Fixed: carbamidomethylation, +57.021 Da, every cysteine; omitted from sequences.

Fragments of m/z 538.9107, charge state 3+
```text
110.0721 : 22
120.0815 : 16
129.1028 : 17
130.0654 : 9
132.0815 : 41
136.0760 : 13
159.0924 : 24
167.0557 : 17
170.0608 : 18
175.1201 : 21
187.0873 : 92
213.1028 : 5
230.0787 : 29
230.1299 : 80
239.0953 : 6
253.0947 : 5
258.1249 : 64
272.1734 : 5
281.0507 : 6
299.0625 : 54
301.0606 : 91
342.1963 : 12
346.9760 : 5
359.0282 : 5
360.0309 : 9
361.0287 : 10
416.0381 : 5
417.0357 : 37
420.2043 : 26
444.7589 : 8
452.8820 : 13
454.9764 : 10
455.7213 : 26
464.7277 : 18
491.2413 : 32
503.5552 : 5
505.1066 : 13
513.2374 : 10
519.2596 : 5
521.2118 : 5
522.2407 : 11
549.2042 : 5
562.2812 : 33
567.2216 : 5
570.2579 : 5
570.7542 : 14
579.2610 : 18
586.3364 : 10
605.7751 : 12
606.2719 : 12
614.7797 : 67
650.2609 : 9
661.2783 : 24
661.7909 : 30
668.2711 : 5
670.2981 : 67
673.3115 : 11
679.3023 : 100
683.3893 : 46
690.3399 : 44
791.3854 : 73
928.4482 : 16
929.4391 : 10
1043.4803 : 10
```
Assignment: AWEANDHTQAAGGMR
Posterior probability: 99%
Next best: nothing close
Modifications: none; Molecular formula: C66H99N23O23S; Error: +6.1 ppm; Intensity explained: 56%; Cleavages seen: 11 of 14; From protein: Serine/threonine-protein phosphatase 6 regulatory subunit 2 (PPP6R2, O75170); Organism: Homo sapiens; Residues whose order the peaks leave open: A1-W2, G12-M14
Assigned peaks: Imm-H = 110.07, Imm-W = 159.09, y1 = 175.12, internal ND = 230.08, a2 = 230.13, internal DH = 253.09, b2 = 258.12, y4 = 420.20, y9-H2O^2 = 455.72, y9^2 = 464.73, y5 = 491.24, y10-H2O^2 = 513.24, y10^2 = 522.24, y6 = 562.28, y11-H2O^2 = 570.26, y11-NH3^2 = 570.75, y11^2 = 579.26, y12-H2O^2 = 605.78, y12-NH3^2 = 606.27, y12^2 = 614.78, y13-H2O^2 = 670.30, y7-NH3 = 673.31, y13^2 = 679.30, y7 = 690.34, y8 = 791.39, y9 = 928.45, y10 = 1043.48

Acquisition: This sample is of Homo sapiens origin. Fragmentation was done with HCD.